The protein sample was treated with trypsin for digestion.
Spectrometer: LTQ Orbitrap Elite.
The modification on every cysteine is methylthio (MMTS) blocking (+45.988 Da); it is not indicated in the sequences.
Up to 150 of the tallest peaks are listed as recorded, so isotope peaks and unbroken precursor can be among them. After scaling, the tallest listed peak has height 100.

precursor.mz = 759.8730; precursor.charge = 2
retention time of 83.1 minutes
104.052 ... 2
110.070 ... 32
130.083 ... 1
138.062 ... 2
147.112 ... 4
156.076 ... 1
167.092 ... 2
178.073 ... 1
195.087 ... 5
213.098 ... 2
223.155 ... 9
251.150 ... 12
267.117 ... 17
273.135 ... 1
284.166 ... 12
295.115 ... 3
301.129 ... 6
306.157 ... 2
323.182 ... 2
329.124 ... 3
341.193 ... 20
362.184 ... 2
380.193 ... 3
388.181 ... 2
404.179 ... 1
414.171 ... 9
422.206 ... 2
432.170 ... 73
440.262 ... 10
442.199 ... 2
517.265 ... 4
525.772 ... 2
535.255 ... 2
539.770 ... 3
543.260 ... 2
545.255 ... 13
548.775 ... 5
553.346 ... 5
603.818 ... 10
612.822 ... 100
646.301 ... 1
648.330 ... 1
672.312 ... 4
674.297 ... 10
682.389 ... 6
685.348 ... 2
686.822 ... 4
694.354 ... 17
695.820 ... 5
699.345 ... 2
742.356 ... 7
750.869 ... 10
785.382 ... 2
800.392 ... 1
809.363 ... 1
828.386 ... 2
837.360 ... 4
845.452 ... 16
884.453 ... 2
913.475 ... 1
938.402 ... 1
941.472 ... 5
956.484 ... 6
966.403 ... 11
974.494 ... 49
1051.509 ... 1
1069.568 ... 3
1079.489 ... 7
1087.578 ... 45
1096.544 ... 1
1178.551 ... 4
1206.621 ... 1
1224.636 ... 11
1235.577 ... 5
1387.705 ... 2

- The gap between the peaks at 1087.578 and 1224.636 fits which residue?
  The peaks are 137.058 apart, matching histidine (H) with residue mass 137.059.

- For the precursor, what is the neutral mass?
  1517.731 Da, i.e. (m/z − 1.00728) × 2.

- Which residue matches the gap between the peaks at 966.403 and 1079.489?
  Difference 113.086, in line with leucine or isoleucine (L/I) (residue mass 113.084).

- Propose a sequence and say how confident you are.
  MYHIEYEIVGHK 99%

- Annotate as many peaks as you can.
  [(147.112, "y1"), (341.193, "y3"), (440.262, "y4"), (553.346, "y5"), (682.389, "y6"), (845.452, "y7"), (974.494, "y8"), (1087.578, "y9"), (1224.636, "y10"), (612.822, "y10^2"), (1387.705, "y11"), (694.354, "y11^2"), (295.115, "b2"), (432.170, "b3"), (545.255, "b4"), (674.297, "b5"), (837.360, "b6"), (966.403, "b7"), (1079.489, "b8"), (1178.551, "b9"), (1235.577, "b10"), (686.822, "b11^2"), (323.182, "y3-H2O"), (956.484, "y8-H2O"), (1069.568, "y9-H2O"), (1206.621, "y10-H2O"), (603.818, "y10-H2O^2"), (685.348, "y11-H2O^2"), (267.117, "a2"), (404.179, "a3"), (646.301, "a5"), (809.363, "a6"), (938.402, "a7"), (750.869, "parent-H2O^2"), (167.092, "int. GH-CO"), (195.087, "int. GH"), (223.155, "int. HI-CO"), (251.150, "int. HI"), (273.135, "int. YH-CO"), (301.129, "int. YH"), (362.184, "int. HIE-H2O"), (380.193, "int. HIE"), (543.260, "int. YHIE"), (104.052, "immonium M"), (110.070, "immonium H")]

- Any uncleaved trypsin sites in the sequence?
  No missed cleavages.

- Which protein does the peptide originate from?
  SnoaL-like domain-containing protein (HPBE_LOCUS351, A0A183F2I9), residues 140 to 151.

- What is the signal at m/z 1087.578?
  You are looking at y9 at m/z 1087.578, which corresponds to the last 9 residues (IEYEIVGHK), charge 1+.